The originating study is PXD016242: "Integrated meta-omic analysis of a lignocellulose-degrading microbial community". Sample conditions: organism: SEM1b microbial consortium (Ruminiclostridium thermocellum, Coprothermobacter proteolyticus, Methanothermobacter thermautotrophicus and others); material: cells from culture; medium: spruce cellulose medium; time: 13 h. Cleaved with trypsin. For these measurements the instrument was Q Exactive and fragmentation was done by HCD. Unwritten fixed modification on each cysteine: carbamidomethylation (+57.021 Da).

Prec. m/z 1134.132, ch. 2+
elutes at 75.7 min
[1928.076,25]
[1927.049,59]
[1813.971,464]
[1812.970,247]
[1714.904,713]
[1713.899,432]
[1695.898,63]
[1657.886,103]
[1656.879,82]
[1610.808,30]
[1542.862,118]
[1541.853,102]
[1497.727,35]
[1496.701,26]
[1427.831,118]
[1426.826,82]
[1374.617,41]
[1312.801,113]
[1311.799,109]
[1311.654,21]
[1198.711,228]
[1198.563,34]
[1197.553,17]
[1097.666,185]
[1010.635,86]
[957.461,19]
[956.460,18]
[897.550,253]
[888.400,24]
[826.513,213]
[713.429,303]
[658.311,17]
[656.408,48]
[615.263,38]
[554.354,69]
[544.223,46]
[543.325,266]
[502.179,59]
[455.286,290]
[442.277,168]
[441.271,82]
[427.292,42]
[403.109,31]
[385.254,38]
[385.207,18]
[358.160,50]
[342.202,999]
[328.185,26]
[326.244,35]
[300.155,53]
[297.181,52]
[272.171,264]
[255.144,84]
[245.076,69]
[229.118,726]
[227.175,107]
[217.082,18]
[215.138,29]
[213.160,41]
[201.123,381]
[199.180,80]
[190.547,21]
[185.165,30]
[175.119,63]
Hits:
- DILIVGDDDLTSLALGITGLPR: 99%
Formula: C100H171N25O34
Theoretical neutral mass: 2266.2420 Da
Protein match: N(4)-bis(aminopropyl)spermidine synthase (bpsA, B5Y8E1)
Protein positions: 138-159
Measured neutral mass: 2266.249 Da
Ions assigned:
* 342.202 = b3
* 229.118 = b2
* 1714.904 = y17 isotope
* 1813.971 = y18 isotope
* 1713.899 = y17
* 201.123 = a2
* 713.429 = y7
* 455.286 = b4
* 543.325 = y5
* 272.171 = y2
* 897.550 = y9
* 1812.970 = y18
* 1198.711 = y12
* 826.513 = y8
* 1097.666 = y11
* 442.277 = y4
* 1427.831 = y14 isotope
* 1542.862 = y15 isotope
* 1312.801 = y13 isotope
* 1311.799 = y13
* 227.175 = internal IL
* 1657.886 = y16 isotope
* 1541.853 = y15
* 1010.635 = y10
* 255.144 = y2-NH3
* 1426.826 = y14
* 1656.879 = y16
* 199.180 = internal IL-CO
* 554.354 = b5
* 1695.898 = y17-H2O
* 175.119 = y1
* 656.408 = y6
* 427.292 = a4
* 213.160 = internal IV
* 385.254 = y3
* 326.244 = internal LIV
* 403.109 = internal GDDD
* 185.165 = internal IV-CO
* 215.138 = internal LT
* 957.461 = b9 isotope
* 956.460 = b9
* 385.207 = internal IVGD